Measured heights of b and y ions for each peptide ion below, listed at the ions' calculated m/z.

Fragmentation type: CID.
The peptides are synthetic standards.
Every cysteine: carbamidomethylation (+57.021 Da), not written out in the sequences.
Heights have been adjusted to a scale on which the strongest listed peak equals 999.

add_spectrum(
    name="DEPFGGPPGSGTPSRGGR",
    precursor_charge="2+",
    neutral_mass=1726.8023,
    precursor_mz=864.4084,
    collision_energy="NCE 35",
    data=[(245.077, 1, "b2+"), (289.162, 9, "y3+"), (342.130, 2, "b3+"), (445.263, 2, "y4+"), (466.239, 3, "y10++"), (489.198, 2, "b4+"), (514.765, 9, "y11++"), (532.295, 4, "y5+"), (546.219, 6, "b5+"), (563.292, 33, "y12++"), (591.802, 18, "y13++"), (603.241, 16, "b6+"), (620.313, 28, "y14++"), (629.348, 15, "y6+"), (693.847, 33, "y15++"), (700.294, 8, "b7+"), (720.331, 29, "b15++"), (730.395, 6, "y7+"), (742.374, 724, "y16++"), (777.353, 9, "b17++"), (787.417, 28, "y8+"), (797.346, 6, "b8+"), (806.895, 999, "y17++"), (854.368, 2, "b9+"), (874.449, 5, "y9+"), (931.470, 6, "y10+"), (941.400, 5, "b10+"), (998.421, 7, "b11+"), (1028.523, 6, "y11+"), (1099.469, 9, "b12+"), (1125.576, 12, "y12+"), (1182.597, 3, "y13+"), (1196.522, 6, "b13+"), (1239.619, 2, "y14+"), (1283.554, 2, "b14+"), (1386.687, 1, "y15+"), (1439.655, 8, "b15+"), (1496.676, 1, "b16+")]
)

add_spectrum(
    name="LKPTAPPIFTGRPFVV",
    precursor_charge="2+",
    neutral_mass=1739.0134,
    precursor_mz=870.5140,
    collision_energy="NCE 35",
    data=[(242.186, 1, "b2+"), (339.239, 7, "b3+"), (364.223, 2, "y3+"), (440.287, 3, "b4+"), (461.276, 38, "y4+"), (483.295, 10, "b9++"), (511.324, 109, "b5+"), (518.303, 4, "y9++"), (562.329, 2, "b11++"), (566.829, 20, "y10++"), (608.377, 12, "b6+"), (615.356, 473, "y11++"), (617.377, 43, "y5+"), (650.874, 47, "y12++"), (674.398, 50, "y6+"), (701.398, 10, "y13++"), (705.429, 26, "b7+"), (749.924, 734, "y14++"), (762.440, 52, "b14++"), (775.446, 89, "y7+"), (811.974, 209, "b15++"), (813.972, 109, "y15++"), (818.513, 28, "b8+"), (922.515, 119, "y8+"), (965.582, 14, "b9+"), (1035.599, 18, "y9+"), (1066.630, 12, "b10+"), (1123.651, 5, "b11+"), (1132.651, 132, "y10+"), (1229.704, 999, "y11+"), (1279.752, 25, "b12+"), (1300.741, 91, "y12+"), (1376.805, 1, "b13+"), (1401.789, 28, "y13+"), (1498.842, 263, "y14+"), (1523.873, 21, "b14+"), (1622.942, 1, "b15+"), (1626.937, 1, "y15+")]
)

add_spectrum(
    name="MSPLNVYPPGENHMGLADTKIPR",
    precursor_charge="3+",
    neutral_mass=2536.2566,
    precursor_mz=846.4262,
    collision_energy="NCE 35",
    data=[(257.179, 2, "y4++"), (272.172, 8, "y2+"), (316.133, 12, "b3+"), (365.216, 1, "y6++"), (385.256, 18, "y3+"), (429.217, 20, "b4+"), (457.277, 8, "y8++"), (513.351, 2, "y4+"), (543.260, 29, "b5+"), (551.308, 4, "y10++"), (614.398, 46, "y5+"), (642.328, 111, "b6+"), (676.859, 14, "y12++"), (718.835, 21, "b13++"), (729.425, 36, "y6+"), (741.380, 21, "y13++"), (769.891, 23, "y14++"), (784.355, 20, "b14++"), (800.462, 71, "y7+"), (805.391, 154, "b7+"), (812.866, 48, "b15++"), (818.417, 294, "y15++"), (866.944, 999, "y16++"), (869.408, 51, "b16++"), (902.444, 10, "b8+"), (913.547, 10, "y8+"), (948.475, 883, "y17++"), (962.440, 32, "b18++"), (970.568, 25, "y9+"), (998.009, 186, "y18++"), (999.497, 80, "b9+"), (1012.964, 32, "b19++"), (1055.031, 241, "y19++"), (1077.011, 17, "b20++"), (1101.609, 7, "y10+"), (1111.573, 39, "y20++"), (1133.553, 28, "b21++"), (1160.099, 53, "y21++"), (1182.080, 4, "b22++"), (1185.561, 11, "b11+"), (1203.615, 16, "y22++"), (1238.667, 4, "y11+"), (1299.604, 2, "b12+"), (1352.710, 5, "y12+"), (1436.663, 2, "b13+"), (1481.753, 3, "y13+"), (1635.827, 1, "y15+")]
)

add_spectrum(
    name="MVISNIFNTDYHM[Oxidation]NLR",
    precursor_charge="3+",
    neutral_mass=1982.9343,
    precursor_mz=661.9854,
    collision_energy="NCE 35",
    data=[(231.116, 61, "b2+"), (288.203, 2, "y2+"), (343.674, 1, "y5++"), (344.200, 23, "b3+"), (402.246, 2, "y3+"), (425.205, 25, "y6++"), (431.232, 10, "b4+"), (482.719, 11, "y7++"), (533.243, 16, "y8++"), (545.275, 13, "b5+"), (549.281, 13, "y4+"), (590.264, 37, "y9++"), (686.340, 2, "y5+"), (718.337, 2, "b12++"), (720.340, 57, "y11++"), (777.362, 86, "y12++"), (791.855, 2, "b13++"), (805.428, 6, "b7+"), (820.878, 334, "y13++"), (849.404, 7, "y6+"), (877.420, 999, "y14++"), (905.419, 3, "b15++"), (919.471, 3, "b8+"), (926.954, 85, "y15++"), (964.431, 9, "y7+"), (1020.518, 4, "b9+"), (1065.478, 3, "y8+"), (1135.545, 6, "b10+"), (1179.521, 1, "y9+")]
)

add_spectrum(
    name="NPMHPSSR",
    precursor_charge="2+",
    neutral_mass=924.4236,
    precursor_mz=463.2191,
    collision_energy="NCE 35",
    data=[(175.119, 64, "y1+"), (212.103, 63, "b2+"), (223.622, 12, "y4++"), (262.151, 22, "y2+"), (289.131, 3, "b5++"), (292.151, 81, "y5++"), (343.143, 134, "b3+"), (349.183, 24, "y3+"), (357.671, 171, "y6++"), (376.163, 22, "b7++"), (406.198, 510, "y7++"), (446.236, 999, "y4+"), (480.202, 200, "b4+"), (577.255, 8, "b5+"), (583.295, 550, "y5+"), (664.287, 10, "b6+"), (714.335, 130, "y6+"), (751.319, 24, "b7+"), (811.388, 8, "y7+")]
)

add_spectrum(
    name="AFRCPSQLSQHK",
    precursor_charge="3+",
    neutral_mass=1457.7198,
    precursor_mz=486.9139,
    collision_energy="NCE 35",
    data=[(147.113, 33, "y1+"), (188.111, 1, "b3++"), (219.113, 58, "b2+"), (250.135, 47, "y4++"), (268.126, 18, "b4++"), (284.172, 84, "y2+"), (306.677, 125, "y5++"), (316.652, 150, "b5++"), (360.168, 373, "b6++"), (375.214, 75, "b3+"), (412.230, 46, "y3+"), (414.222, 16, "y7++"), (424.198, 328, "b7++"), (462.749, 52, "y8++"), (499.262, 672, "y4+"), (524.256, 40, "b9++"), (535.245, 198, "b4+"), (542.764, 57, "y9++"), (588.285, 31, "b10++"), (612.346, 999, "y5+"), (620.814, 499, "y10++"), (632.297, 17, "b5+"), (656.814, 248, "b11++"), (694.349, 119, "y11++"), (719.329, 126, "b6+"), (740.405, 225, "y6+"), (827.437, 41, "y7+"), (847.388, 186, "b7+"), (924.490, 7, "y8+"), (960.472, 20, "b8+"), (1047.504, 5, "b9+"), (1175.563, 15, "b10+")]
)

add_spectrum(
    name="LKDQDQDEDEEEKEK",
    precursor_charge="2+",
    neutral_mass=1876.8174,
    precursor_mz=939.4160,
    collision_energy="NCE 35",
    data=[(276.155, 76, "y2+"), (357.213, 103, "b3+"), (404.250, 52, "y3+"), (533.293, 69, "y4+"), (600.299, 873, "b5+"), (662.336, 122, "y5+"), (728.357, 83, "b6+"), (737.794, 60, "b12++"), (791.378, 589, "y6+"), (801.842, 74, "b13++"), (818.826, 342, "y13++"), (843.384, 715, "b7+"), (866.363, 221, "b14++"), (882.874, 786, "y14++"), (906.405, 699, "y7+"), (972.427, 124, "b8+"), (1035.448, 999, "y8+"), (1087.454, 505, "b9+"), (1150.475, 454, "y9+"), (1216.496, 106, "b10+"), (1278.533, 316, "y10+"), (1345.539, 171, "b11+"), (1393.560, 475, "y11+"), (1474.582, 223, "b12+"), (1731.719, 70, "b14+")]
)

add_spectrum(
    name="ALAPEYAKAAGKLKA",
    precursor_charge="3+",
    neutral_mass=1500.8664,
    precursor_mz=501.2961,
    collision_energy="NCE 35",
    data=[(166.121, 1, "y3++"), (185.128, 136, "b2+"), (218.150, 4, "y2+"), (230.168, 1, "y4++"), (256.166, 78, "b3+"), (294.197, 1, "y6++"), (329.716, 6, "y7++"), (331.234, 7, "y3+"), (353.218, 1, "b4+"), (393.763, 10, "y8++"), (422.732, 4, "b8++"), (429.282, 11, "y9++"), (459.329, 11, "y4+"), (482.261, 7, "b5+"), (493.769, 4, "b10++"), (510.814, 14, "y10++"), (516.350, 13, "y5+"), (522.280, 1, "b11++"), (575.335, 21, "y11++"), (587.388, 8, "y6+"), (623.861, 723, "y12++"), (642.869, 9, "b13++"), (645.324, 6, "b6+"), (659.380, 999, "y13++"), (706.917, 31, "b14++"), (715.922, 58, "y14++"), (716.361, 58, "b7+"), (786.520, 1, "y8+"), (844.456, 2, "b8+"), (857.557, 1, "y9+"), (915.493, 2, "b9+"), (986.531, 1, "b10+"), (1020.620, 2, "y10+"), (1246.715, 1, "y12+"), (1284.731, 1, "b13+")]
)

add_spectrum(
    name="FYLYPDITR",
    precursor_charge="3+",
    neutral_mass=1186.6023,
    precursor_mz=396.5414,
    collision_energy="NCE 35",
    data=[(138.587, 2, "y2++"), (175.119, 26, "y1+"), (195.129, 24, "y3++"), (252.642, 9, "y4++"), (276.167, 154, "y2+"), (301.169, 892, "y5++"), (311.139, 302, "b2+"), (382.701, 193, "y6++"), (389.251, 470, "y3+"), (424.223, 460, "b3+"), (439.243, 106, "y7++"), (504.278, 340, "y4+"), (520.774, 17, "y8++"), (587.286, 999, "b4+"), (601.330, 157, "y5+"), (684.339, 37, "b5+"), (764.394, 3, "y6+"), (799.366, 103, "b6+"), (912.450, 7, "b7+")]
)

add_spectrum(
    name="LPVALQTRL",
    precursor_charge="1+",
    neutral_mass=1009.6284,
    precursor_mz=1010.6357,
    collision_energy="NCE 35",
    data=[(288.203, 2, "y2+"), (310.213, 6, "b3+"), (381.250, 54, "b4+"), (389.251, 10, "y3+"), (494.334, 43, "b5+"), (517.309, 15, "y4+"), (622.392, 70, "b6+"), (630.393, 21, "y5+"), (701.430, 21, "y6+"), (723.440, 22, "b7+"), (800.499, 23, "y7+"), (879.541, 253, "b8+"), (897.552, 999, "y8+")]
)

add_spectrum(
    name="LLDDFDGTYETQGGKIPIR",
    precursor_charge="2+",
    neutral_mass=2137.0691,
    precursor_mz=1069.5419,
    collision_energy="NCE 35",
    data=[(342.202, 14, "b3+"), (385.256, 476, "y3+"), (457.229, 42, "b4+"), (485.296, 7, "y9++"), (498.340, 211, "y4+"), (549.817, 13, "y10++"), (604.298, 34, "b5+"), (626.435, 48, "y5+"), (631.349, 33, "y11++"), (683.456, 92, "y6+"), (710.383, 214, "y13++"), (719.325, 171, "b6+"), (740.478, 331, "y7+"), (767.897, 88, "y14++"), (776.346, 17, "b7+"), (841.431, 620, "y15++"), (868.536, 187, "y8+"), (877.394, 41, "b8+"), (877.418, 41, "b16++"), (898.944, 506, "y16++"), (956.458, 270, "y17++"), (969.584, 482, "y9+"), (1013.000, 51, "y18++"), (1040.457, 38, "b9+"), (1098.627, 335, "y10+"), (1169.500, 52, "b10+"), (1261.690, 365, "y11+"), (1270.547, 28, "b11+"), (1362.738, 116, "y12+"), (1398.606, 37, "b12+"), (1419.759, 999, "y13+"), (1455.627, 9, "b13+"), (1512.649, 14, "b14+"), (1534.786, 213, "y14+"), (1640.744, 91, "b15+"), (1681.854, 36, "y15+"), (1753.828, 366, "b16+"), (1796.881, 11, "y16+"), (1850.881, 5, "b17+"), (1911.908, 19, "y17+"), (1963.965, 46, "b18+")]
)

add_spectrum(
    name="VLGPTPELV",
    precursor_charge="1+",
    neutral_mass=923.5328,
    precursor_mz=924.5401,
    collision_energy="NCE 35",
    data=[(270.181, 1, "b3+"), (360.213, 3, "y3+"), (367.234, 1, "b4+"), (457.266, 429, "y4+"), (468.282, 111, "b5+"), (558.313, 21, "y5+"), (565.334, 8, "b6+"), (655.366, 188, "y6+"), (694.377, 342, "b7+"), (712.388, 999, "y7+"), (807.461, 691, "b8+"), (825.472, 49, "y8+")]
)

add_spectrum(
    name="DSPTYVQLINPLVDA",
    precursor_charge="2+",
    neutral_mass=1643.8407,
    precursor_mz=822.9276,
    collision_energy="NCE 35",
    data=[(300.119, 13, "b3+"), (304.150, 22, "y3+"), (401.167, 38, "b4+"), (417.234, 33, "y4+"), (514.287, 207, "y5+"), (564.230, 153, "b5+"), (628.330, 688, "y6+"), (663.298, 519, "b6+"), (741.414, 272, "y7+"), (791.357, 774, "b7+"), (854.498, 349, "y8+"), (904.441, 174, "b8+"), (982.557, 438, "y9+"), (1017.525, 999, "b9+"), (1081.625, 264, "y10+"), (1131.568, 324, "b10+"), (1228.621, 36, "b11+"), (1244.688, 47, "y11+"), (1341.705, 75, "b12+"), (1345.736, 7, "y12+"), (1440.773, 86, "b13+"), (1442.789, 17, "y13+")]
)